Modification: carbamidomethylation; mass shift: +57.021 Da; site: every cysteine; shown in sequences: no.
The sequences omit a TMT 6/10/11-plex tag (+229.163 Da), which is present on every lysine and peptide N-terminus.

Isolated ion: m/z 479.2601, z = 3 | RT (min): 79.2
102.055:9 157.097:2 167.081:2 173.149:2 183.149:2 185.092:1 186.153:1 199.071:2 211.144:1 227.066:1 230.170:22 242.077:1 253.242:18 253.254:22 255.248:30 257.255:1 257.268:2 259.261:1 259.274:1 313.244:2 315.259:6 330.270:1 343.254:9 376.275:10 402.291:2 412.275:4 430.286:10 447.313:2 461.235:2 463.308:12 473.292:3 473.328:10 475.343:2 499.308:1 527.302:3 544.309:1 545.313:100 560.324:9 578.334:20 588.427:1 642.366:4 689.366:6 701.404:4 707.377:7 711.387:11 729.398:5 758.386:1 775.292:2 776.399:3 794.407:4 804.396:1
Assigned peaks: immonium E = 102.055; int(PS-28) = 157.097; int(PS-18) = 167.081; int(PS) = 185.092; intact tag = 230.170; a1 = 315.259; b1 = 343.254; y1 = 376.275; a2 = 402.291; b2-18 = 412.275; b2 = 430.286; y2 = 463.308; b3-18 = 527.302; b3 = 545.313; y3-18 = 560.324; y3 = 578.334; b4 = 642.366; y4-18 = 689.366; a5 = 701.404; y4 = 707.377; b5-18 = 711.387; b5 = 729.398; y5-18 = 776.399; y5 = 794.407
Candidate: LSDPSEDSK (confidence 0.99)
Chemical formula: C55[13C]8H104N12[15N]2O23; Precursor mass error: -1.6 ppm; Matched intensity: 69%; Cleavages seen: 8 of 8; Protein match: Vitellogenin (MGAL_10B083961, A0A8B6F3S5); Organism: Mytilus galloprovincialis; Neutral mass: 1434.758 Da

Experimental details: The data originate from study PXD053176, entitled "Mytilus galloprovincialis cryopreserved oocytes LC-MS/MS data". The sample material stems from Mytilus galloprovincialis. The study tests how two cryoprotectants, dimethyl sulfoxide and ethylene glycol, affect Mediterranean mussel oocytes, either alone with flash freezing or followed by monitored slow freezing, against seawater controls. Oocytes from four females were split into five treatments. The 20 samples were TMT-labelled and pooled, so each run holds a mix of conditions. Sample details: material: oocytes; multiplexed conditions: seawater control, DMSO 1.5 M, ethylene glycol 1.5 M, each cryoprotectant with flash freezing or monitored slow freezing; fraction: 1. Protein digestion was performed with trypsin. The mass spectrometer was LTQ Orbitrap Elite.